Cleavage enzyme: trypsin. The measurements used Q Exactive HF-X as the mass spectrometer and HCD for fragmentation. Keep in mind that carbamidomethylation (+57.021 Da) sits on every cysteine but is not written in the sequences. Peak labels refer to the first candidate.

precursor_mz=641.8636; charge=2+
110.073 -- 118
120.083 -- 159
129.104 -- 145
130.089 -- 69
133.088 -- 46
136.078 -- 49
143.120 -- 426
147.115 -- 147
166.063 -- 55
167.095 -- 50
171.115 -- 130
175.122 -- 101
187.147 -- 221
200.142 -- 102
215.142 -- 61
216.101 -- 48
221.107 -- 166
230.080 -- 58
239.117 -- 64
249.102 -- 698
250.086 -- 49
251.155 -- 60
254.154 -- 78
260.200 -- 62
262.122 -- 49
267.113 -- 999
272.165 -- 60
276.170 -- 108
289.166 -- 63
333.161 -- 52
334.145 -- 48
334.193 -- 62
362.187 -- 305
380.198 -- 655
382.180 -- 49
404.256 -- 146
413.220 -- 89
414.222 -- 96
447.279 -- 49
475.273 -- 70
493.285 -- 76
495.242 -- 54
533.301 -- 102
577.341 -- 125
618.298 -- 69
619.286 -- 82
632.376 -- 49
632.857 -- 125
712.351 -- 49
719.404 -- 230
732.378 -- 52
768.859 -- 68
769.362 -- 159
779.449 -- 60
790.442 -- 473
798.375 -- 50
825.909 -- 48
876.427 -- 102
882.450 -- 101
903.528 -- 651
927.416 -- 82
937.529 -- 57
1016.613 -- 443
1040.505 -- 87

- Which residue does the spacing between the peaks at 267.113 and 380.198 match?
  Between the peaks lies a gap of 113.085, matching leucine or isoleucine (L/I), for which the residue mass is 113.084.

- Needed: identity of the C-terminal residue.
  Lysine (K).

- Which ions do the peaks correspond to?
  b2 (267.113), b2-H2O (249.102), b3 (380.198), y9 (903.528), y8 (790.442), y10 (1016.613), b3-H2O (362.187), y7 (719.404), y1 (147.115), y4 (404.256), y1-H2O (129.104), parent-H2O 2+ (632.857), y11 2+ (577.341), immonium H (110.073), y5 (533.301), internal-IAS-H2O (254.154), b4 (493.285), b4-H2O (475.273), y1-NH3 (130.089), a2 (239.117), y2 (260.200), internal-IAS (272.165), internal-HI (251.155), y6 (632.376)

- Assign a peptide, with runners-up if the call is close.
  EHIIASVEGSLK
Probability: 0.99

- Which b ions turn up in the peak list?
  b2, b3 and b4.